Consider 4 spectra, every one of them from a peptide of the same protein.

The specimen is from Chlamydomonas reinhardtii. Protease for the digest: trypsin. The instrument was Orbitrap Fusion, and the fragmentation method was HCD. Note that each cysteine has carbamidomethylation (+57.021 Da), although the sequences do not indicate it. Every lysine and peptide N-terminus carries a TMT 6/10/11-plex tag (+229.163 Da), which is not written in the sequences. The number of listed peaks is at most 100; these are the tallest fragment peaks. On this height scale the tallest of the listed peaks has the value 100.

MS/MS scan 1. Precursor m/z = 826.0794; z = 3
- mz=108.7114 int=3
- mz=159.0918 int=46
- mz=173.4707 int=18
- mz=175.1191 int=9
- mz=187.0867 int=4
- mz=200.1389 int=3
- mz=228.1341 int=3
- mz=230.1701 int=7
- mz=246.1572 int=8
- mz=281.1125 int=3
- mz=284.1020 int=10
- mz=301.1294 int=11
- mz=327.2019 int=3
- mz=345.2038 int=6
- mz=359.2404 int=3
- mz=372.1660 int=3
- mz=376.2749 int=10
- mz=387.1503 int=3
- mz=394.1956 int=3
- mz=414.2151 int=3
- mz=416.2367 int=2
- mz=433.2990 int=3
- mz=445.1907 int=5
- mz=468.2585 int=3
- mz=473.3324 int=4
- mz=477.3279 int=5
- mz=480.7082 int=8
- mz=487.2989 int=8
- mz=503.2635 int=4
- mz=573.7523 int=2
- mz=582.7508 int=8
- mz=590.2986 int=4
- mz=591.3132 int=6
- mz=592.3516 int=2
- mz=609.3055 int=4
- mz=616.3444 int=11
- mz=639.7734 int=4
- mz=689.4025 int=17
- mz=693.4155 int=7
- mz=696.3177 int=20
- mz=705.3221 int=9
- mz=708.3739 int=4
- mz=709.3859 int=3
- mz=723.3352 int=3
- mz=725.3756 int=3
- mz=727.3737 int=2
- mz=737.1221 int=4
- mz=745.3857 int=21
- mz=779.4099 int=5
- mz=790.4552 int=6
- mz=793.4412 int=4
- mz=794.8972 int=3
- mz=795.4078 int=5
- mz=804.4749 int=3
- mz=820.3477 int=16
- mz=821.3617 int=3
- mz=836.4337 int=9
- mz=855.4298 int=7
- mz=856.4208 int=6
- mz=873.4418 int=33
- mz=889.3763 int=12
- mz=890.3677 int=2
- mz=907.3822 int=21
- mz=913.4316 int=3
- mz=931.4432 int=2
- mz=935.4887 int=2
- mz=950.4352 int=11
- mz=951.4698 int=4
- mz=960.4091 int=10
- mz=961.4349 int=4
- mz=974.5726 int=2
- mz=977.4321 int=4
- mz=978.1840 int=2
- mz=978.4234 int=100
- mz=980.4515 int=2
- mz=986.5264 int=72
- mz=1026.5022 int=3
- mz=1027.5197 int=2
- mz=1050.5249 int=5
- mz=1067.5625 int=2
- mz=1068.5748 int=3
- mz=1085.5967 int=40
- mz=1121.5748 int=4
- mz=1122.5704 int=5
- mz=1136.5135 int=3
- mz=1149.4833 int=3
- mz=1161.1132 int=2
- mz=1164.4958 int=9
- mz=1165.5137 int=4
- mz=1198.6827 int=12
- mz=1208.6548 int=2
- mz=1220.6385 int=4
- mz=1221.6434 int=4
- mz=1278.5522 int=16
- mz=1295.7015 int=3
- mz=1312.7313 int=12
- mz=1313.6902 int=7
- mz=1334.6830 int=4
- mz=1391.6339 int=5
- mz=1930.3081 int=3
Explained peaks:
175.12 → y1 +R
246.16 → y2 +A
359.24 → y3 +I
487.30 → y4 +Q
616.34 → y5 +E
745.39 → y6 +E
873.44 → y7 +Q
986.53 → y8 +L
1085.60 → y9 +V
1198.68 → y10 +L
1312.73 → y11 +N
345.20 → b1 +D
416.24 → b2 +A
503.26 → b3 +S
590.30 → b4 +S
705.32 → b5 +D
820.35 → b6 +D
907.38 → b7 +S
978.42 → b8 +A
1164.50 → b9 +W
1278.55 → b10 +N
1391.63 → b11 +L
727.37 → y6-H2O
855.43 → y7-H2O
856.42 → y7-NH3
1068.57 → y9-NH3
1295.70 → y11-NH3
889.38 → b7-H2O
960.41 → b8-H2O
1136.51 → a9
200.14 → int(NL-CO)
228.13 → int(NL)
301.13 → int(WN)
327.20 → int(NLV)
372.17 → int(AWN)
387.15 → int(QEE)
414.22 → int(WNL)
159.09 → W immonium
230.17 → whole tag
Best hit: DASSDDSAWNLVLQEEQIAR [high, 99%]

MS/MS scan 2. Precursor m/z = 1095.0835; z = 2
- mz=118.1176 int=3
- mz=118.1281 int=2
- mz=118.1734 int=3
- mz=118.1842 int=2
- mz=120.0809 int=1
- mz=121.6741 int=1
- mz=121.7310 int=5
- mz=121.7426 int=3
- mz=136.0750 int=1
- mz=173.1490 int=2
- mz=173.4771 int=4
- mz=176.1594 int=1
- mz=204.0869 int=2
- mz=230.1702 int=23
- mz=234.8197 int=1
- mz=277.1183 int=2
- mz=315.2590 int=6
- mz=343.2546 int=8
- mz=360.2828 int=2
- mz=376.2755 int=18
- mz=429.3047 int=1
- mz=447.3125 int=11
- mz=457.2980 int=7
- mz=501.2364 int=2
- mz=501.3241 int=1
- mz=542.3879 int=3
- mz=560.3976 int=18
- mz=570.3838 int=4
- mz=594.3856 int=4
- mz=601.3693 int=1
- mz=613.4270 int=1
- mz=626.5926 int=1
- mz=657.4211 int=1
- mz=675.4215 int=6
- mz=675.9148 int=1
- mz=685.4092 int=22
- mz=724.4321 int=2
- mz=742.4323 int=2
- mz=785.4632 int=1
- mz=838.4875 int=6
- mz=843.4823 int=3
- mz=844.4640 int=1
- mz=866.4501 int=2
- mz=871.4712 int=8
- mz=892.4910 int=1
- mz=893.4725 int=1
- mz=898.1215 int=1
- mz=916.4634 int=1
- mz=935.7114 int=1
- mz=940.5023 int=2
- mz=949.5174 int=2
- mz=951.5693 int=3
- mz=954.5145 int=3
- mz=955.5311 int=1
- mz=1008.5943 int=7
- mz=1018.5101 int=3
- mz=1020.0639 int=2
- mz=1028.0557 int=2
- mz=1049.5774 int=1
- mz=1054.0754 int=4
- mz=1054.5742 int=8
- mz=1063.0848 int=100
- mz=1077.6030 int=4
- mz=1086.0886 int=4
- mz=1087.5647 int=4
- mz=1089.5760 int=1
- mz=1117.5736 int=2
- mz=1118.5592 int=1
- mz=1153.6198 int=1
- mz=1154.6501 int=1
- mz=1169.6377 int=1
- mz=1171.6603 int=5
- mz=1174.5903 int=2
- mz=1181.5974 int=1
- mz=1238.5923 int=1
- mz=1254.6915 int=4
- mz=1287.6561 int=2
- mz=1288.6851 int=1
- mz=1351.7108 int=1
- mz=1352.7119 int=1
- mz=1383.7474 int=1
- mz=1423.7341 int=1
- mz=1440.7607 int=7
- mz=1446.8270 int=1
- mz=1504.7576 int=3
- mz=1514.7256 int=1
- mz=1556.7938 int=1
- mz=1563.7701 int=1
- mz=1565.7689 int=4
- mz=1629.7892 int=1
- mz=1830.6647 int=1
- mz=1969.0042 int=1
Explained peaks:
376.28 → y1 +K
447.31 → y2 +A
560.40 → y3 +L
675.42 → y4 +D
838.49 → y5 +Y
951.57 → y6 +L
1008.59 → y7 +G
1171.66 → y8 +Y
1504.76 → y11 +GEM[Oxidation]
343.25 → b1 +I
457.30 → b2 +N
570.38 → b3 +L
685.41 → b4 +D
742.43 → b5 +G
871.47 → b6 +E
1018.51 → b7 +M[Oxidation]
1238.59 → b9 +YG
1514.73 → b11 +LY
1629.79 → b12 +D
657.42 → y4-H2O
1254.69 → y9-CH4SO
1440.76 → y11-CH4SO
954.51 → b7-CH4SO
1117.57 → b8-CH4SO
1174.59 → b9-CH4SO
1565.77 → b12-CH4SO
315.26 → a1
429.30 → a2
542.39 → a3
843.48 → a6
1063.08 → parent-CH4SO++
1086.09 → parent-H2O++
136.08 → Y immonium
230.17 → whole tag
Best hit: INLDGEM[Oxidation]YGLYDLAK [high, 99%]

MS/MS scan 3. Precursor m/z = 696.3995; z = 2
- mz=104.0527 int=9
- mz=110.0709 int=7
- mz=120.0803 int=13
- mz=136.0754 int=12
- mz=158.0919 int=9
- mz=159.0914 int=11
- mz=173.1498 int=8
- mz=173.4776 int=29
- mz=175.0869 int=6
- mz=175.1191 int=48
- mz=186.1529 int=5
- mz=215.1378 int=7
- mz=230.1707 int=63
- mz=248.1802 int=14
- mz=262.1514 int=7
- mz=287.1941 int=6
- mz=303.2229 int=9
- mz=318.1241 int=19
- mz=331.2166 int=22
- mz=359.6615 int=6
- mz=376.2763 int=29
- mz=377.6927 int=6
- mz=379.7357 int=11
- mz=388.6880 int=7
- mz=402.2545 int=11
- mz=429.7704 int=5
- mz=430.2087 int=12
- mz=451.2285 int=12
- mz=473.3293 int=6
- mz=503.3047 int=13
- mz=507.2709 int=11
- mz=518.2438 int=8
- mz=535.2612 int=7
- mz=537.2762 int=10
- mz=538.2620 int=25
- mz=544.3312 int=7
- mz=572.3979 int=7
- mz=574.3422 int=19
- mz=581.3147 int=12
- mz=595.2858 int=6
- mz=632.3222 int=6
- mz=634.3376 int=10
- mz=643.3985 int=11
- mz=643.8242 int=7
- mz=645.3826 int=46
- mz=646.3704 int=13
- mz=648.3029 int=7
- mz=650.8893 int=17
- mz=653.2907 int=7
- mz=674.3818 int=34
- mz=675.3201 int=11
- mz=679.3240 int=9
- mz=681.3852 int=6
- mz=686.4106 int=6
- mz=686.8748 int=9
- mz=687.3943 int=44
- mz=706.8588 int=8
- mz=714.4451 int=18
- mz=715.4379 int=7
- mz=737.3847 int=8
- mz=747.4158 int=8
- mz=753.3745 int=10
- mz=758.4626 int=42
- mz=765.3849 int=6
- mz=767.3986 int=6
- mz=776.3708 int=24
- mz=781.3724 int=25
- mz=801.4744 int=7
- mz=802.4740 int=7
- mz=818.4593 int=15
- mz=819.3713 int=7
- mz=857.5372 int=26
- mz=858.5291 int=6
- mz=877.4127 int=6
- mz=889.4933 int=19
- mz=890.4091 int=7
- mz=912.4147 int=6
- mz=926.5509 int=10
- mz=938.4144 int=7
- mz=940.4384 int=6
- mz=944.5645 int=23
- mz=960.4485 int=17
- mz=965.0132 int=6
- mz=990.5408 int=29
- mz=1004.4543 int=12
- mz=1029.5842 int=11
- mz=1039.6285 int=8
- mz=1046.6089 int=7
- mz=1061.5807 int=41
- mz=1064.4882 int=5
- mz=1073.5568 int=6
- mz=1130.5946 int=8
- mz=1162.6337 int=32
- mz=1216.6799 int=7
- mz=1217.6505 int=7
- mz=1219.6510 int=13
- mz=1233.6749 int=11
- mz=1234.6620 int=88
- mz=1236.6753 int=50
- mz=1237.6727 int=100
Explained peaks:
175.12 → y1 +R
535.26 → y4 +SLC
634.34 → y5 +V
747.42 → y6 +I
818.46 → y7 +A
889.49 → y8 +A
990.54 → y9 +T
1061.58 → y10 +A
331.22 → b1 +T
402.25 → b2 +A
503.30 → b3 +T
574.34 → b4 +A
645.38 → b5 +A
758.46 → b6 +I
857.54 → b7 +V
944.56 → b8 +S
158.09 → y1-NH3
318.12 → y2-NH3
518.24 → y4-NH3
926.55 → b8-H2O
1039.63 → b9-H2O
303.22 → a1
687.39 → parent-H2O++
230.17 → whole tag
Best hit: TATAAIVSLCR [high, 99%]

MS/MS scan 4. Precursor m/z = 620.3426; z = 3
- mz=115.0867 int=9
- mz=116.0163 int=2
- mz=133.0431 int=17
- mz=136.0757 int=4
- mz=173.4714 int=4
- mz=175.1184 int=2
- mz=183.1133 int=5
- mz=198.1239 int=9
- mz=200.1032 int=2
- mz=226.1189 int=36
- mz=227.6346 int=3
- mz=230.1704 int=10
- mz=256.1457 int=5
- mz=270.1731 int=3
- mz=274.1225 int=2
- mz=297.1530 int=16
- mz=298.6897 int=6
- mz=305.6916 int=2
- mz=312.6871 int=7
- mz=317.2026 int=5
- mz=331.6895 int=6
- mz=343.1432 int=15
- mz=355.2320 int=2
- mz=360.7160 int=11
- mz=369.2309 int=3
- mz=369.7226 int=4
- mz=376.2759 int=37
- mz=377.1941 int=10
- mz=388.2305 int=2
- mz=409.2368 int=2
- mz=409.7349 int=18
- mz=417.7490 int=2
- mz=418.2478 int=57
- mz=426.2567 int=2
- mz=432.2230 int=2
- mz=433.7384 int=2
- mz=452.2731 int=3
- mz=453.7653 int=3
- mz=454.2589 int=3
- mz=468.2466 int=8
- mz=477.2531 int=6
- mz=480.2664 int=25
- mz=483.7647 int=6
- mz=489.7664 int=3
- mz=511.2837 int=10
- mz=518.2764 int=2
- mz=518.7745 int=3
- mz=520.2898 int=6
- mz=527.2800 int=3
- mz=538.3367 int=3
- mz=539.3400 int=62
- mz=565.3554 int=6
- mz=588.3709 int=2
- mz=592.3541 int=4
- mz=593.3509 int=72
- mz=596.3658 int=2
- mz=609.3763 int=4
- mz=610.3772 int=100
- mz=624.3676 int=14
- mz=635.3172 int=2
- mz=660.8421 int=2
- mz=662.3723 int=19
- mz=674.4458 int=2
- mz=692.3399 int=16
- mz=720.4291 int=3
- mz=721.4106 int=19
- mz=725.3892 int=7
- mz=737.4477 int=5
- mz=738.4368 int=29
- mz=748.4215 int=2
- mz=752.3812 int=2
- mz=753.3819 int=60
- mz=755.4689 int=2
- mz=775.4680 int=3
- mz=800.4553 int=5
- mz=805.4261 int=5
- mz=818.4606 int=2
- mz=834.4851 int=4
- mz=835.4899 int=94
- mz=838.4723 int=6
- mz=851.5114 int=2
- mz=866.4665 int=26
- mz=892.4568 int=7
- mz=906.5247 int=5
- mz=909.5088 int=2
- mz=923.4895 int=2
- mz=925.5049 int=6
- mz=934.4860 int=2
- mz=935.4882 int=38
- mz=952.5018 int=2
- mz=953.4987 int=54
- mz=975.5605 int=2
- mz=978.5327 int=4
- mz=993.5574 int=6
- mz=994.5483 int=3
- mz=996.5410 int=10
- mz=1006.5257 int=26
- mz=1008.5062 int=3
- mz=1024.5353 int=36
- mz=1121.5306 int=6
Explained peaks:
376.28 → y1 +K
539.34 → y2 +Y
270.17 → y2++
610.38 → y3 +A
305.69 → y3++
738.44 → y4 +Q
369.72 → y4++
835.49 → y5 +P
418.25 → y5++
906.52 → y6 +A
453.77 → y6++
993.56 → y7 +S
317.20 → b1 +S
480.27 → b2 +Y
593.35 → b3 +I
753.38 → b4 +C
866.47 → b5 +L
953.50 → b6 +S
1024.54 → b7 +A
720.43 → y4-H2O
721.41 → y4-NH3
818.46 → y5-NH3
409.73 → y5-NH3++
935.49 → b6-H2O
1006.53 → b7-H2O
452.27 → a2
565.36 → a3
725.39 → a4
838.47 → a5
925.50 → a6
996.54 → a7
198.12 → int(PQ-CO)
200.10 → int(QA)
226.12 → int(PQ)
274.12 → int(IC)
133.04 → C(cam) immonium
136.08 → Y immonium
230.17 → whole tag
Best hit: SYICLSAPQAYK [high, 99%]

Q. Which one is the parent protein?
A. Peptidase M11 gametolysin domain-containing protein (CHLRE_03g144564v5, A8J363).

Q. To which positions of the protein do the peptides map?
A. DASSDDSAWNLVLQEEQIAR (79-98), INLDGEMYGLYDLAK (333-347), SYICLSAPQAYK (475-486), TATAAIVSLCR (642-652).

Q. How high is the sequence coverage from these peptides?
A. 8% of the sequence (58 out of 756 residues).